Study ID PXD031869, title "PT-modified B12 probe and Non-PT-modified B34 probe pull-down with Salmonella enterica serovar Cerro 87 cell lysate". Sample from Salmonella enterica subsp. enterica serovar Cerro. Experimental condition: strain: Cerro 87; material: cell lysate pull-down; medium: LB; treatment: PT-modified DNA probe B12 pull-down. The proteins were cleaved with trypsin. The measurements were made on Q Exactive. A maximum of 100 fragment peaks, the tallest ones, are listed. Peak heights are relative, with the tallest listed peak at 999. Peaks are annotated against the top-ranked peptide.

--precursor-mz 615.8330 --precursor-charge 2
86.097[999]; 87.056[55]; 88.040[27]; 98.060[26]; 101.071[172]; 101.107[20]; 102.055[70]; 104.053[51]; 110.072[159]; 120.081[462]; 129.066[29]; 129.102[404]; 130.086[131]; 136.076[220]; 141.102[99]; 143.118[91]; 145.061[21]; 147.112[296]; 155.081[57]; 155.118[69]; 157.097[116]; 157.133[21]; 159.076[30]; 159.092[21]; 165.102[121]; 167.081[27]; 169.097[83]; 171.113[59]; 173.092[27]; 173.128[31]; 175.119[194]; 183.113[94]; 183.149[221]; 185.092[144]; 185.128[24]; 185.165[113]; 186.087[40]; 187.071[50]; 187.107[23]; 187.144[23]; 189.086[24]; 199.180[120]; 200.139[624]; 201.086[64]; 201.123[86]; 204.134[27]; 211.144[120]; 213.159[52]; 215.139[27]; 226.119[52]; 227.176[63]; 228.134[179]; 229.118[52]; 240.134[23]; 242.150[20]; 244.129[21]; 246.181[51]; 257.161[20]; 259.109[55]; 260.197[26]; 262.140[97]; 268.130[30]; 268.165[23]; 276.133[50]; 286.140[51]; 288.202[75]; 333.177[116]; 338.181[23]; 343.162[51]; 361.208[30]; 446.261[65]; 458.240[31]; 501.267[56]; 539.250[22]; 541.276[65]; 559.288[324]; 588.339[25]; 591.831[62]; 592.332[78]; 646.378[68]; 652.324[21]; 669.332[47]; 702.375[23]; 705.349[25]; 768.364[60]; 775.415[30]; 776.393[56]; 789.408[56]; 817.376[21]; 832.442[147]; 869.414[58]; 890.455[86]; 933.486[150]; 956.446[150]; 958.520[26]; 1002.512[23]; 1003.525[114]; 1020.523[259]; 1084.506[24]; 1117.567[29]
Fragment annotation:
147.112	y1 +K
262.140	y2 +D
333.177	y3 +A
446.261	y4 +L
646.378	y6 +SL
775.415	y7 +E
832.442	y8 +G
933.486	y9 +T
1020.523	y10 +S
1117.567	y11 +P
559.288	y11(2+)
211.144	b2 +LP
129.102	y1-H2O
130.086	y1-NH3
244.129	y2-H2O
458.240	y9-H2O(2+)
1002.512	y10-H2O
183.149	a2
268.130	PST-H2O internal
286.140	PST internal
343.162	PSTG internal
86.097	imm(L/I)
88.040	imm(D)
101.107	imm(K)
102.055	imm(E)
Possible sequences:
#1 LPSTGESLLADK (0.99)
PTMs: none; Elemental formula: C53H91N13O20; Intensity explained: 40%; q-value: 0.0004; Residues whose order the peaks leave open: S7-L8